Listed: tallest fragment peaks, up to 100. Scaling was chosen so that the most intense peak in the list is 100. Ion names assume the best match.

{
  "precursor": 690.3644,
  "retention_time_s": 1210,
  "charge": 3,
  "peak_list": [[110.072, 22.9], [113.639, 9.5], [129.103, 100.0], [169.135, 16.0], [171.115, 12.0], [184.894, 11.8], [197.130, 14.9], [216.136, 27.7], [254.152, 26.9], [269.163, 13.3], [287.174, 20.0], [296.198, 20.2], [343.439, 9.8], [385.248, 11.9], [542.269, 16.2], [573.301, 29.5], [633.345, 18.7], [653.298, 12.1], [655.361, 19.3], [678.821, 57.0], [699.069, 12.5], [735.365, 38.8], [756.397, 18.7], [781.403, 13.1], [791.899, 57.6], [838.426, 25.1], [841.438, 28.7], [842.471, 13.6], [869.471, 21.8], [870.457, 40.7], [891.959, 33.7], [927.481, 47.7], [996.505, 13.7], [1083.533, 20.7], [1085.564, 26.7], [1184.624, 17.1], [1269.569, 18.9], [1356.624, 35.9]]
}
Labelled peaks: 653.298 = y5; 781.403 = y6; 838.426 = y7; 996.505 = y9; 1083.533 = y10; 542.269 = y10^2; 1269.569 = y12; 1356.624 = y13; 678.821 = y13^2; 735.365 = y14^2; 791.899 = y15^2; 841.438 = y16^2; 891.959 = y17^2; 927.481 = y18^2; 216.136 = b2; 287.174 = b3; 269.163 = b3-H2O; 385.248 = ATVL internal
Possible peptides:
- SKATVLISGESGTGKEMFAR - 99%
Chemical formula: C88H149N25O30S
Precursor mass error: +4.4 ppm
Matched intensity: 52%
From protein: Sigma-54-dependent Fis family transcriptional regulator (C3Y92_14255, A0A4V0YR25)
Neutral mass: 2068.071 Da
Residues the ladder does not order: S1-K2, G9-E10, G12-T13, E16-R20

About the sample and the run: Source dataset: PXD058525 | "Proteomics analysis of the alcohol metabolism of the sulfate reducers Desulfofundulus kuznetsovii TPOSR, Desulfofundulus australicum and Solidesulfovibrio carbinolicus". The sample: material: cells; genotype: wild type; treatment: electron donor: ethanol; dose: 20 mM; medium: sulfate basal medium with cobalt and vitamin B12; time: mid-exponential phase. Proteolytic enzyme: trypsin. MS/MS on Orbitrap Exploris 480, fragmentation by HCD.